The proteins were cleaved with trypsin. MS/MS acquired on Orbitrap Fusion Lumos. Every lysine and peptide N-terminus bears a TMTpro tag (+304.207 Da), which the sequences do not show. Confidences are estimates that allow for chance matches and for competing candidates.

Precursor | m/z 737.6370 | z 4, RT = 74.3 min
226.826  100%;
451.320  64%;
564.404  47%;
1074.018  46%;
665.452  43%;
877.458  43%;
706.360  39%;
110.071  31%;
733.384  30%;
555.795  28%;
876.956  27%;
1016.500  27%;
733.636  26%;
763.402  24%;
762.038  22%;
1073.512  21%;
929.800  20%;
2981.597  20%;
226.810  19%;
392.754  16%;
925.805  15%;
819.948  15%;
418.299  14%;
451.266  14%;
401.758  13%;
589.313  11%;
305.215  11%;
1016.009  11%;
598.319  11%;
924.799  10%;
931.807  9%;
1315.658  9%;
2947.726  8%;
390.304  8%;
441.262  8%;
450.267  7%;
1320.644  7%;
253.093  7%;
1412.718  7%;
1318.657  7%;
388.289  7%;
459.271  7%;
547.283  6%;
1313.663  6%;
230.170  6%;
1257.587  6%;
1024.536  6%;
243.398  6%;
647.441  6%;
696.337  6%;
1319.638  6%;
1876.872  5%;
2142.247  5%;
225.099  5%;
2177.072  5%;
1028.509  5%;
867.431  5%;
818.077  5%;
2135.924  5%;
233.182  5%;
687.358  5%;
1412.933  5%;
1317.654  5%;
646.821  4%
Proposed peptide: ISGYRNDVSDLIDYDDHTLK (confident)
Formula: C117[13C]14H205N29[15N]4O43 | Cleavages seen: 10 of 19 | Order not fixed by the main ion series: S2-R5, N6-D7, V8-D10, L11-D13, Y14-D15
Peak identities: 451.320 -> y1+; 564.404 -> y2+; 665.452 -> y3+; 401.758 -> y4++; 459.271 -> y5++; 598.319 -> y7++; 418.299 -> b1+; 441.262 -> b5++; 555.795 -> b7++; 706.360 -> b10++; 876.956 -> b13++; 1016.009 -> b15++; 1073.512 -> b16++; 647.441 -> y3-H2O+; 392.754 -> y4-H2O++; 450.267 -> y5-H2O++; 589.313 -> y7-H2O++; 646.821 -> y8-H2O++; 547.283 -> b7-NH3++; 390.304 -> a1+; 733.384 -> p-NH3++++; 225.099 -> int DH-CO; 253.093 -> int DH; 110.071 -> H immonium; 305.215 -> tag ion; 733.636 -> p-NH3++++ M+1; 877.458 -> b13++ M+1; 1074.018 -> b16++ M+1